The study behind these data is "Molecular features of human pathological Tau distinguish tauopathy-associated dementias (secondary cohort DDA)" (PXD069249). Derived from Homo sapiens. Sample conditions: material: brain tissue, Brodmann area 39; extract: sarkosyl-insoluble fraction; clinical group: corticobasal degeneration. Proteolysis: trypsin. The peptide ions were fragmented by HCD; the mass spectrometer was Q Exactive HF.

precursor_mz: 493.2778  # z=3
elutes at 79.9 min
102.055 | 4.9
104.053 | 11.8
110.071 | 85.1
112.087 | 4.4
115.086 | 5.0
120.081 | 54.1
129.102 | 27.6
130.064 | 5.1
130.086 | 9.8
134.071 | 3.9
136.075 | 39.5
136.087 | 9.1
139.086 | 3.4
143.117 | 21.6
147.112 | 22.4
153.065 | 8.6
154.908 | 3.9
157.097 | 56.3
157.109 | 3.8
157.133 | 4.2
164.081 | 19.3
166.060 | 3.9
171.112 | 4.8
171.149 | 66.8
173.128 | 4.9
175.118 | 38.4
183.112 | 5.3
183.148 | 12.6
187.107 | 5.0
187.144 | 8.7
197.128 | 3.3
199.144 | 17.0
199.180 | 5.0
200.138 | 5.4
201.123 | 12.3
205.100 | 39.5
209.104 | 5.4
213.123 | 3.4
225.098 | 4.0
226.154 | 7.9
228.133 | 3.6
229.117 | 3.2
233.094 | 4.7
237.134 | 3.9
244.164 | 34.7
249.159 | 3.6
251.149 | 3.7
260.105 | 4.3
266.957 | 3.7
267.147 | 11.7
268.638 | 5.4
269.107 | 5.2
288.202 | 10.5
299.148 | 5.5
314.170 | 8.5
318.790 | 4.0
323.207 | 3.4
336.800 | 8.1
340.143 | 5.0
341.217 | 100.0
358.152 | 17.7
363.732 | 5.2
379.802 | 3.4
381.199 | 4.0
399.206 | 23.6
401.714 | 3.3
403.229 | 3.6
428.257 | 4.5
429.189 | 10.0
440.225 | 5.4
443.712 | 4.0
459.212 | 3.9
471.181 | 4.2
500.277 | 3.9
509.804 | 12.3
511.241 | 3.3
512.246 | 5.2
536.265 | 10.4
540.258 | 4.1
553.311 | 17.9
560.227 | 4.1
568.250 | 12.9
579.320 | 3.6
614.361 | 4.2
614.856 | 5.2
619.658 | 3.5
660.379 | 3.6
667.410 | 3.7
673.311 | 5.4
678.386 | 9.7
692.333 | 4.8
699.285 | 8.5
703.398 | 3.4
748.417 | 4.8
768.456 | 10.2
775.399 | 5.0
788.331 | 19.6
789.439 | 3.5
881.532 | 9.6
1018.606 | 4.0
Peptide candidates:
1. TMQVHLTVQVPPK [near certain, 99%]
Mods: none | Chemical formula: C66H112N18O18S | Monoisotopic mass: 1476.8123 Da | Share of listed intensity explained: 33% | Bond coverage: 7 of 12 | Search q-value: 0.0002 | Protein match: Neuronal growth regulator 1 (NEGR1, Q7Z3B1) | Protein positions: 128-140 | Protein's organism: Homo sapiens | Stretches of unproven order: T1-M2, Q3-V4, H5-L6, V8-V10
Labelled peaks: y3 (341.217) | imm(H) (110.071) | a2 (205.100) | y2 (244.164) | y1-H2O (129.102) | y1 (147.112) | y9++ (509.804) | imm(M) (104.053) | y7 (768.456) | y1-NH3 (130.086) | y2-H2O (226.154) | y11-NH3++ (614.856) | y3++ (171.112) | b2 (233.094) | y11-H2O++ (614.361) | y9 (1018.606) | y6 (667.410) | y3-H2O (323.207)